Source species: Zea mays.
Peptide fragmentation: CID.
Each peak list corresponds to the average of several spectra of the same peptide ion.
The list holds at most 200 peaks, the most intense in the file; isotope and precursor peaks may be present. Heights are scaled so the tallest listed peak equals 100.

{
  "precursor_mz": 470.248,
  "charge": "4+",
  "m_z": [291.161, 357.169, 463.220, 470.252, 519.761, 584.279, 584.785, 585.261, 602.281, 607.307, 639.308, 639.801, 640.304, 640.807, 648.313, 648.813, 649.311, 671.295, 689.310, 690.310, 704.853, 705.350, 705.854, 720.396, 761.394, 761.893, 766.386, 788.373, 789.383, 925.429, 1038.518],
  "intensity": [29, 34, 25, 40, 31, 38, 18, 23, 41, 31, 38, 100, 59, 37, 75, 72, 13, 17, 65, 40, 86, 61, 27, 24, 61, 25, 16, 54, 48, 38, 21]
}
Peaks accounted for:
y3: 291.16
y6: 602.28
y7: 689.31
y8: 788.37
y9: 925.43
y9^2+: 463.22
y10: 1038.52
y10^2+: 519.76
y11^2+: 584.28
y12^2+: 648.31
y13^2+: 704.85
y14^2+: 761.39
b3: 357.17
y6-17: 585.26
y7-18: 671.30
y12-18^2+: 639.31
y12-17^2+: 639.80
internal-ENLL: 470.25
y11^2+ isotope: 584.79
y12-17^2+ isotope: 640.30
y12-17^2+ 2nd isotope: 640.81
y12^2+ isotope: 648.81
y12^2+ 2nd isotope: 649.31
y7 isotope: 690.31
y13^2+ isotope: 705.35
y13^2+ 2nd isotope: 705.85
y14^2+ isotope: 761.89
y8 isotope: 789.38
Likeliest peptide: LENLLQELHVSSSHSGK, probability 99%
Elemental formula: C80H132N24O28
Order not fixed by the main ion series: L1-N3, S12-H14, S15-K17